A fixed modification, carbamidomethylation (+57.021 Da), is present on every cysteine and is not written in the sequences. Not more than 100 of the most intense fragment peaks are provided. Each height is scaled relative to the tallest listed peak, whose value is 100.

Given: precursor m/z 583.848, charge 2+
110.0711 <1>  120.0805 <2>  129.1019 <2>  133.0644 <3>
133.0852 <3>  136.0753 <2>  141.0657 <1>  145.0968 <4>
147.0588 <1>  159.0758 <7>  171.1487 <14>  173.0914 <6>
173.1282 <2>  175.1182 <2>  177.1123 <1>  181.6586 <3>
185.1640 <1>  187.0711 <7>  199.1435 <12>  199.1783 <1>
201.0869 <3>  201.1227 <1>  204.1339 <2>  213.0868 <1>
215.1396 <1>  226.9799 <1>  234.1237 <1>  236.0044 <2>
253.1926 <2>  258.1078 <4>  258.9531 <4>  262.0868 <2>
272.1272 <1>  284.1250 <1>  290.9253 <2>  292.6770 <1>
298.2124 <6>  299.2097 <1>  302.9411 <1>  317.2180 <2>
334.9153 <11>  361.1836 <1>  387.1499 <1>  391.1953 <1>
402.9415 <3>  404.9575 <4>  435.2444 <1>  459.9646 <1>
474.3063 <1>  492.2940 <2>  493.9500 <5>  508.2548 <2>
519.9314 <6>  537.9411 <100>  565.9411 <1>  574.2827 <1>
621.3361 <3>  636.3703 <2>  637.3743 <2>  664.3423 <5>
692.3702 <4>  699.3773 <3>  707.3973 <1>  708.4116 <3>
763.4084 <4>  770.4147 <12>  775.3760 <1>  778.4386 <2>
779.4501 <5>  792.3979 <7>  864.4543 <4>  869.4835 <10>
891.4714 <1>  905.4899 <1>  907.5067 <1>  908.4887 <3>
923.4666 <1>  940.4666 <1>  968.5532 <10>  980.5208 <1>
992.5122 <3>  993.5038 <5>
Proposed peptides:
1. VVVVADPQLAR (secure)
Formula: C52H91N15O15; Calculated monoisotopic mass: 1165.6819 Da; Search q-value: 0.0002; From protein: Putative cytochrome P450 138 (cyp138, P9WPM3); Observed mass: 1165.681 Da; Residues the ladder does not order: P7-A10
Matched peaks: 171.1487 = a2; 175.1182 = y1; 199.1435 = b2; 284.1250 = int(ADP); 292.6770 = y5²⁺; 298.2124 = b3; 435.2444 = y8²⁺; 699.3773 = y6; 770.4147 = y7; 869.4835 = y8; 968.5532 = y9
Looks chimeric with: DAAEAAYGVIGK (2+), giving 187.0711 = b2; 204.1339 = y2; 258.1078 = b3; 317.2180 = y3; 387.1499 = b4; 636.3703 = y6

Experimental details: The sample originates from Mycobacterium tuberculosis H37Rv. Digestion was done with trypsin. Instrument used: Orbitrap Eclipse.